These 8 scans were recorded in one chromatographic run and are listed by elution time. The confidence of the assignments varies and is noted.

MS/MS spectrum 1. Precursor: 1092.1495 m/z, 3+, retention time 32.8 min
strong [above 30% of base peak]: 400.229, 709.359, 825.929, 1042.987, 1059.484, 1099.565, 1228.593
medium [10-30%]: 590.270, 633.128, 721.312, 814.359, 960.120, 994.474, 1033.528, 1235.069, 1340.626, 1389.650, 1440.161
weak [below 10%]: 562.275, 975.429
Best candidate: [+42.0106]-AGQPGHMPHGGSS[+79.9663]NNLC[+57.0215]HTLGPVHPPDPQR
Probability correct: 20%
Not ruled out: [+42.0106]-AGQPGHMPHGGS[+79.9663]SNNLC[+57.0215]HTLGPVHPPDPQR, probability 20%; [+42.0106]-AGQPGHMPHGGSSNNLC[+57.0215]HT[+79.9663]LGPVHPPDPQR, probability 15%; none of these, probability 45%
Localization is not certain.
Peak identities for the first candidate: y3 at 400.229, y23-H3PO4 2+ at 1228.593, y6 at 709.359, parent-H3PO4 3+ at 1059.484, y10 at 1099.565, b6 at 590.270, y26 2+ at 1440.161, b7 at 721.312, a6 at 562.275

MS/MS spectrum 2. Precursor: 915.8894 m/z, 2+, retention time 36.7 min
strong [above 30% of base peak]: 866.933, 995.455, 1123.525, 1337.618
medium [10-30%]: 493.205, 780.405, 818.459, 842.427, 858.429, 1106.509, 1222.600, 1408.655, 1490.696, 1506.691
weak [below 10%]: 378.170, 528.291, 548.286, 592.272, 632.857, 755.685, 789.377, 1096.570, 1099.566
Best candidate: SS[+79.9663]PAADVQGENFC[+57.0215]AAVK
Probability correct: 75%
Not ruled out: S[+79.9663]SPAADVQGENFC[+57.0215]AAVK, probability 15%
Localization is not certain.
Peak identities for the first candidate: y9 at 995.455, y12 at 1337.618, y10 at 1123.525, y13 at 1408.655, y11 at 1222.600, y10-NH3 at 1106.509, y5 at 548.286

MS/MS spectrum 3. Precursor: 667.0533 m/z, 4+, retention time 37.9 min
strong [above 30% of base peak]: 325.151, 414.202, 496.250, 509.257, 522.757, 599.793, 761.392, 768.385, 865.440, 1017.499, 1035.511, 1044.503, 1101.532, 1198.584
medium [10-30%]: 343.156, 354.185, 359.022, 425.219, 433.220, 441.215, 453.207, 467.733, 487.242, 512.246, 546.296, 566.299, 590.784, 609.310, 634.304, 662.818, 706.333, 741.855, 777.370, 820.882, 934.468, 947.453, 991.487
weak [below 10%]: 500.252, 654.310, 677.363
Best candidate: [+42.0106]-AASAAAASAAAASAASGS[+79.9663]PGPGEGSAGGEKR
Probability correct: 90%
Error: +2.4 ppm
Peak identities: y13 2+ at 599.793, y11 at 1044.503, y13 at 1198.584, y8 at 761.392, y12 at 1101.532, b4-H2O at 325.151, y11 2+ at 522.757, b5 at 414.202, y15-H3PO4 2+ at 662.818, b4 at 343.156, y17-H3PO4 2+ at 741.855, y14-H3PO4 2+ at 634.304, y18-H3PO4 2+ at 777.370, y10 at 947.453, y13-H2O 2+ at 590.784, y16-H3PO4 2+ at 706.333, y5 at 546.296, y19-H3PO4 2+ at 820.882

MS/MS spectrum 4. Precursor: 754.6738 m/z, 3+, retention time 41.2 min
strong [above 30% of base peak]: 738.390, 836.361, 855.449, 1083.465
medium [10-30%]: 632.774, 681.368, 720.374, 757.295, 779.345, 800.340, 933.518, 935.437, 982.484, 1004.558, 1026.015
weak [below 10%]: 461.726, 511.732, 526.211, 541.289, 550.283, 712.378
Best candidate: ASPAPSDSSPGEPFVGGPVSS[+79.9663]PR
Probability correct: 65%
Not ruled out: ASPAPSDSSPGEPFVGGPVS[+79.9663]SPR, probability 20%
Localization is not certain.
Peak identities for the first candidate: y8-H3PO4 at 738.390, y8 at 836.361, b12 at 1083.465, y9 at 935.437, y7-H3PO4 at 681.368, b9 at 800.340, y7 at 779.345, y11-H3PO4 2+ at 541.289, y4 at 526.211

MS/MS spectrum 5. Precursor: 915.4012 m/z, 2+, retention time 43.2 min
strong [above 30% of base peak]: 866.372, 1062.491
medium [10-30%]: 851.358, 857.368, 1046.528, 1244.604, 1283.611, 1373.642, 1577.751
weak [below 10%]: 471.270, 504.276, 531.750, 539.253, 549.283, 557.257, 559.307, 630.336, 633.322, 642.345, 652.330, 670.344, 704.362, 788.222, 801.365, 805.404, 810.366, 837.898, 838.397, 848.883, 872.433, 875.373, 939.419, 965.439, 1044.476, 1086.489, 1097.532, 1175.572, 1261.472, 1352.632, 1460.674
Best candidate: LGTSES[+79.9663]LPC[+57.0215]TAEELSR
Probability correct: 95%
Error: -1.9 ppm
Peak identities: y9 at 1062.491, y11-H3PO4 at 1244.604, y12-H3PO4 at 1373.642, y10 at 1175.572, y13-H3PO4 at 1460.674, y9-H2O at 1044.476, y6 at 704.362, y8 at 965.439, y9 2+ at 531.750, y5 at 633.322, y7 at 805.404, b7-H3PO4 at 670.344, y4 at 504.276, b6-H3PO4 at 557.257

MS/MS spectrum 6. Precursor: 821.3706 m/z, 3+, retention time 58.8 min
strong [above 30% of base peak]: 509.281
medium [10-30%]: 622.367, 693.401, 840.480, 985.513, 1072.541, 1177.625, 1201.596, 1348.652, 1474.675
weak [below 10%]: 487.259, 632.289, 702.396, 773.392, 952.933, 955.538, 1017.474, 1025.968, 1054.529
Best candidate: LSIFDANES[+79.9663]GFESYEALPQHK
Probability correct: 60%
Not ruled out: LS[+79.9663]IFDANESGFESYEALPQHK, probability 25%
Localization is not certain.
Peak identities for the first candidate: y4 at 509.281, y9 at 1072.541, y5 at 622.367, y6 at 693.401, y10 at 1201.596, y13-H3PO4 at 1474.675, y8 at 985.513, y11 at 1348.652, y9-H2O at 1054.529, y18-H3PO4 2+ at 1025.968

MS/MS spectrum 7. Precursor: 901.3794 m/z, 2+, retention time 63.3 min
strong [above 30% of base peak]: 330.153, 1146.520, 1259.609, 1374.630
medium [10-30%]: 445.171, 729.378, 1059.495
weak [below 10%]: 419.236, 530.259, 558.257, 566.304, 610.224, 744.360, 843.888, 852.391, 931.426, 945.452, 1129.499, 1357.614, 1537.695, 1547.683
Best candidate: S[+79.9663]PYDISNTDYFFPR
Probability correct: 99%
Error: +2.6 ppm
Peak identities: y11 at 1374.630, y9 at 1146.520, y10 at 1259.609, y5 at 729.378, b4-H3PO4 at 445.171, y8 at 1059.495, parent-H3PO4 2+ at 852.391, y11-NH3 at 1357.614, y12 at 1537.695, y9-NH3 at 1129.499, y3 at 419.236, b5-H3PO4 at 558.257, y7 at 945.452, y4 at 566.304

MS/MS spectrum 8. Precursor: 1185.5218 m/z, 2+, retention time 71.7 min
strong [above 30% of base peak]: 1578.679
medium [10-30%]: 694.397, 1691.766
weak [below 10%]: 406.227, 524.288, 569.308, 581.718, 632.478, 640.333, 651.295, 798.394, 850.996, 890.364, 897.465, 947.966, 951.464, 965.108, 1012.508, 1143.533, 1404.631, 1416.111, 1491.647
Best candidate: VAS[+79.9663]MPLISSTC[+57.0215]DMVSAAYASTK
Probability correct: 90%
Error: -2.7 ppm
Peak identities: y15 at 1578.679, y16 at 1691.766, b7-H3PO4 at 694.397, y14 at 1491.647, y8 at 798.394, y13 at 1404.631, y18 2+ at 951.464, y11 at 1143.533, y6 at 640.333, y9 at 897.465, y4 at 406.227

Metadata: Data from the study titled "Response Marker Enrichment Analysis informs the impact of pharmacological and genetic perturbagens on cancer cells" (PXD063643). Material from Homo sapiens was analysed. Enzyme: trypsin. Acquisition instrument: Q Exactive.